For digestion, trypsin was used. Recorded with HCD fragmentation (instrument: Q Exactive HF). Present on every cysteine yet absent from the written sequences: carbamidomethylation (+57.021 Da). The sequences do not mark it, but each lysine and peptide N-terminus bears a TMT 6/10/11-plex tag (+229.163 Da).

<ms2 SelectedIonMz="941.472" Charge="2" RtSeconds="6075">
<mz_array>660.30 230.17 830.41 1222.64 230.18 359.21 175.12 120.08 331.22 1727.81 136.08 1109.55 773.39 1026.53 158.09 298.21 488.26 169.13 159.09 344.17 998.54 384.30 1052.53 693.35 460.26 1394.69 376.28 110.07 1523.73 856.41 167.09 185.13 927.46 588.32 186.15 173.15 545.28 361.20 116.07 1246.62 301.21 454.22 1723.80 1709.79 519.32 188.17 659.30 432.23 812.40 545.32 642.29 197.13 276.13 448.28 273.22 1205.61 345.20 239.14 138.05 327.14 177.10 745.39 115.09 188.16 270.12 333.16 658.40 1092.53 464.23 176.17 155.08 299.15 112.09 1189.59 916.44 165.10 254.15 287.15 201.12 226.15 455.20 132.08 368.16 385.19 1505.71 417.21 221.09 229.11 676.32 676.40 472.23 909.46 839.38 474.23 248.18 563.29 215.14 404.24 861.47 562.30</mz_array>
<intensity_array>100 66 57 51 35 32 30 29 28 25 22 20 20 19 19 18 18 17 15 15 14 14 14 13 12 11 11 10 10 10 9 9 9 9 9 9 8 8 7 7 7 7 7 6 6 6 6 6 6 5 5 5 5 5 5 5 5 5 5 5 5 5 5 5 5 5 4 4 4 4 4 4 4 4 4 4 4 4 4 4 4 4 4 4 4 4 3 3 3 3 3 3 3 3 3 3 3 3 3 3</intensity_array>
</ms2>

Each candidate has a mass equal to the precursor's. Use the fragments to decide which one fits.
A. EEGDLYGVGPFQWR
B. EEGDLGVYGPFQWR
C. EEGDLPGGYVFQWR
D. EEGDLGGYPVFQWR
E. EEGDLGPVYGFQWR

Which one? E, EEGDLGPVYGFQWR. Matched b and y ions: 13 for A, 15 for B, 13 for C, 14 for D and 19 for E.

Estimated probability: 0.99
Ion assignments:
* 660.30 = b4+
* 230.17 = whole tag
* 830.41 = b6+
* 1222.64 = y10+
* 359.21 = b1+
* 175.12 = y1+
* 120.08 = immonium F
* 331.22 = a1+
* 136.08 = immonium Y
* 1109.55 = y9+
* 773.39 = b5+
* 1026.53 = b8+
* 158.09 = y1-NH3+
* 488.26 = b2+
* 169.13 = PV-CO internal
* 159.09 = immonium W
* 344.17 = y2-NH3+
* 998.54 = a8+
* 1052.53 = y8+
* 693.35 = y5+
* 460.26 = a2+
* 1394.69 = y12+
* 1523.73 = y13+
* 856.41 = y6+
* 927.46 = b7+
* 545.28 = b3+
* 361.20 = y2+
* 1246.62 = b10+
* 812.40 = b6-H2O+
* 642.29 = b4-H2O+
* 197.13 = PV internal
* 276.13 = FQ internal
* 1205.61 = y10-NH3+
* 745.39 = a5+
* 333.16 = GFQ internal
* 1092.53 = y9-NH3+
* 155.08 = GP internal
* 112.09 = immonium R-NH3
* 1189.59 = b9+
* 254.15 = GPV internal
* 368.16 = YGF internal
* 1505.71 = y13-H2O+
* 417.21 = GPVY internal
* 221.09 = YG internal
* 676.32 = y5-NH3+
* 472.23 = y3-NH3+
* 839.38 = y6-NH3+